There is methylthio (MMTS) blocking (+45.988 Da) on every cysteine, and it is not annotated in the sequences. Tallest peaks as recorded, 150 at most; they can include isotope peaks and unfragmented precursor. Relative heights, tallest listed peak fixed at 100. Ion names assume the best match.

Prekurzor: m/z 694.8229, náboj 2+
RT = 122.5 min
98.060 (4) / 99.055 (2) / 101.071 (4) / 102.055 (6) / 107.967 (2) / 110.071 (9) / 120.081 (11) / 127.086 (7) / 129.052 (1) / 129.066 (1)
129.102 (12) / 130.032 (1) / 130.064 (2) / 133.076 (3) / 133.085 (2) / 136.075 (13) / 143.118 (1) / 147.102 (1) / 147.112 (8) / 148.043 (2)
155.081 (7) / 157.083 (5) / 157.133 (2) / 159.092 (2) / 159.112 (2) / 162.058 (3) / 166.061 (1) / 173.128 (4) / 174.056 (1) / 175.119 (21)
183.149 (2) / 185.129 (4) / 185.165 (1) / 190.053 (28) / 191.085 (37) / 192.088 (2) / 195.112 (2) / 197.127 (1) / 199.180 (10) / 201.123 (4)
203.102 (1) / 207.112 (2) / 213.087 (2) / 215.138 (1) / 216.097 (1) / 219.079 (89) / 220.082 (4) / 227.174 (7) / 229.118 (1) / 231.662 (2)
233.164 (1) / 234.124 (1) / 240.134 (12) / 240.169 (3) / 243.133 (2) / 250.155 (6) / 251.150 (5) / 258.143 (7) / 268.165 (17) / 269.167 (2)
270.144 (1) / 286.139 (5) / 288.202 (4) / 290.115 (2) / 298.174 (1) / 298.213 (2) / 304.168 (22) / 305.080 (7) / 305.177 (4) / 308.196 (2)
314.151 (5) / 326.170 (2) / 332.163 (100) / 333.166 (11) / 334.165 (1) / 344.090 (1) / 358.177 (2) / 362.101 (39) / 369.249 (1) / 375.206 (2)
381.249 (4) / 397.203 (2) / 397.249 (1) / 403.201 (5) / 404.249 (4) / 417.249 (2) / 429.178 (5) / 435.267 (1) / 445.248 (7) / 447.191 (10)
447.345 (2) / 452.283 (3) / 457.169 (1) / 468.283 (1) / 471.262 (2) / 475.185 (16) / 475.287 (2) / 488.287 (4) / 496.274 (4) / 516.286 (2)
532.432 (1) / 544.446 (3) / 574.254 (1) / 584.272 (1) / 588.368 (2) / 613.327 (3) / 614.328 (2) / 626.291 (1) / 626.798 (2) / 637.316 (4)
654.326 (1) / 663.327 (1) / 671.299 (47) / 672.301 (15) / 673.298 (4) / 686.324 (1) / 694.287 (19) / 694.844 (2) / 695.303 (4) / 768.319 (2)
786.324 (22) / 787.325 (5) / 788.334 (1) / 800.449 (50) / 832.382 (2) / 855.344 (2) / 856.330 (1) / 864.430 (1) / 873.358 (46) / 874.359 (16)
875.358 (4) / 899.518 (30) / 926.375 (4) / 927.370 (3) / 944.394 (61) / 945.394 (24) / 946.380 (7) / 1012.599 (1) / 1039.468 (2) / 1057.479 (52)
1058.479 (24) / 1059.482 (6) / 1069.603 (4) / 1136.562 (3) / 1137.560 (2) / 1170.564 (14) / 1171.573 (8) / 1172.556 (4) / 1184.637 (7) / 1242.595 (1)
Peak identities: 175.119 -> y1+; 288.202 -> y2+; 435.267 -> y3+; 584.272 -> y4+; 671.299 -> y5+; 786.324 -> y6+; 873.358 -> y7+; 944.394 -> y8+; 1057.479 -> y9+; 1170.564 -> y10+; 219.079 -> b2+; 332.163 -> b3+; 445.248 -> b4+; 516.286 -> b5+; 768.319 -> y6-H2O+; 855.344 -> y7-H2O+; 856.330 -> y7-NH3+; 1039.468 -> y9-H2O+; 155.081 -> b2-CH4SO+; 268.165 -> b3-CH4SO+; 314.151 -> b3-H2O+; 381.249 -> b4-CH4SO+; 452.283 -> b5-CH4SO+; 191.085 -> a2+; 304.168 -> a3+; 417.249 -> a4+; 488.287 -> a5+; 157.133 -> int(AL-CO); 185.129 -> int(AL); 199.180 -> int(LL-CO); 227.174 -> int(LL); 298.213 -> int(ALL); 369.249 -> int(ALLA); 120.081 -> imm(F); 192.088 -> a2+ iso1; 220.082 -> b2+ iso1; 269.167 -> b3-CH4SO+ iso1; 333.166 -> b3+ iso1; 672.301 -> y5+ iso1; 673.298 -> y5+ iso2; 787.325 -> y6+ iso1; 788.334 -> y6+ iso2; 874.359 -> y7+ iso1; 875.358 -> y7+ iso2; 945.394 -> y8+ iso1; 1058.479 -> y9+ iso1; 1059.482 -> y9+ iso2; 1171.573 -> y10+ iso1
Top hit: M[Oxidation]ALLASN[Deamidated]SCFIR
Assignment confidence: almost certain
PTMs: oxidation on M1 and deamidation on N7
Theoretical neutral mass: 1387.6298 Da
Error: +1.0 ppm
Share of listed intensity explained: 61%
Bond coverage: 10 of 11
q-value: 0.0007
Precursor neutral mass: 1387.631 Da
Stretches of unproven order: M1-A2

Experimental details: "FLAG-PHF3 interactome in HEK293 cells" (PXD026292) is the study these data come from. Species of origin: Homo sapiens. Sample conditions: strain: HEK293T; material: cells (anti-FLAG immunoprecipitate); time: 48 h after transfection. For digestion, trypsin was used. Acquisition: HCD on Q Exactive.